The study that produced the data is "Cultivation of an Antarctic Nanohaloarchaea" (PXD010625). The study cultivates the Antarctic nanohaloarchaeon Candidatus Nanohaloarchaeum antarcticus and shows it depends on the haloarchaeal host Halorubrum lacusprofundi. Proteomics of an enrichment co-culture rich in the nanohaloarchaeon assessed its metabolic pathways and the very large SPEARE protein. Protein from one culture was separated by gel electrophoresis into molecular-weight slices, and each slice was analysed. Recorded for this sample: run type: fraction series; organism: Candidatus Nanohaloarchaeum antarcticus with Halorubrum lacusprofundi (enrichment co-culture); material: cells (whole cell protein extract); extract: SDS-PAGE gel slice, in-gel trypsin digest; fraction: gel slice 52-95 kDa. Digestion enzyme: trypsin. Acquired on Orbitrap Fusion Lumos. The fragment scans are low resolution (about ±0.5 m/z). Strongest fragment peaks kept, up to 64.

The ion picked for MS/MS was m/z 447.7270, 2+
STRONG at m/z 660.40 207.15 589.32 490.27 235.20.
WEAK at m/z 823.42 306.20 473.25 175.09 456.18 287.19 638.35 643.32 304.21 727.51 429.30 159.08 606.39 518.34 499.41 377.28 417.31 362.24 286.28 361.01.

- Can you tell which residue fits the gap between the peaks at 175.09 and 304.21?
  With a residue mass of 129.04, glutamate (E) matches the gap of 129.12.

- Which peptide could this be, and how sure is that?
  AYAVWER [very high, 99%]

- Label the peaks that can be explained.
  {"175.09": "y1", "304.21": "y2", "490.27": "y3", "589.32": "y4", "660.40": "y5", "823.42": "y6", "235.20": "b2", "306.20": "b3", "287.19": "y2-NH3", "473.25": "y3-NH3", "207.15": "a2", "159.08": "imm W"}

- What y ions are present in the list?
  y1, y2, y3, y4, y5 and y6.